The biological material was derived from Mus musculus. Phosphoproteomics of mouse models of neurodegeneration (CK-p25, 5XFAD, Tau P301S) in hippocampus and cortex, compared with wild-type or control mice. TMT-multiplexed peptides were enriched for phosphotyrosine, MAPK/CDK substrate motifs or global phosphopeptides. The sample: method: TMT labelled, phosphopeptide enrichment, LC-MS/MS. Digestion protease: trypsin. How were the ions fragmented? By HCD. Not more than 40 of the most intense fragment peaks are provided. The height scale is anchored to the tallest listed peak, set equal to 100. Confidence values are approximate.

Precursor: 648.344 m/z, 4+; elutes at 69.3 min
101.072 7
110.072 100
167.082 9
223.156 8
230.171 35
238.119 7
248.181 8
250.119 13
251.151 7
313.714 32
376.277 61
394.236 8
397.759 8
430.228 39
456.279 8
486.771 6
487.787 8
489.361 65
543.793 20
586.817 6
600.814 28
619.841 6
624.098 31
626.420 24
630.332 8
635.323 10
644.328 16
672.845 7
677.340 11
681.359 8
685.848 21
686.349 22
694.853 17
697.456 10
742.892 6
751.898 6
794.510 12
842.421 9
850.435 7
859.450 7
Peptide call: [TMT6plex]-SRPSSDLNNSTLQS[Phospho]PAHLK[TMT6plex]
Reliability: 80%
Also possible: [TMT6plex]-SRPSSDLNNST[Phospho]LQSPAHLK[TMT6plex] (prob. 15%); [TMT6plex]-SRPSSDLNNS[Phospho]TLQSPAHLK[TMT6plex] (prob. 5%)
From protein: Serine/threonine-protein kinase MARK1 (Mark1, Q8VHJ5) | Protein's organism: Mus musculus | Neutral mass: 2589.347 Da
Fragment assignments for the leading candidate: 110.072 -> immonium H, 489.361 -> y2, 376.277 -> y1, 430.228 -> b6²⁺, 230.171 -> intact tag, 313.714 -> y3²⁺, 600.814 -> b9²⁺, 626.420 -> y3, 686.349 -> b11-H2O²⁺ iso1, 685.848 -> b11-H2O²⁺, 543.793 -> b8²⁺, 694.853 -> b11²⁺, 644.328 -> b10²⁺, 794.510 -> y5, 635.323 -> b10-H2O²⁺, 697.456 -> y4, 842.421 -> b6-NH3, 223.156 -> internal HL-CO, 397.759 -> y5²⁺, 456.279 -> b2-NH3, 101.072 -> immonium Q, 859.450 -> b6, 251.151 -> internal HL, 486.771 -> b7²⁺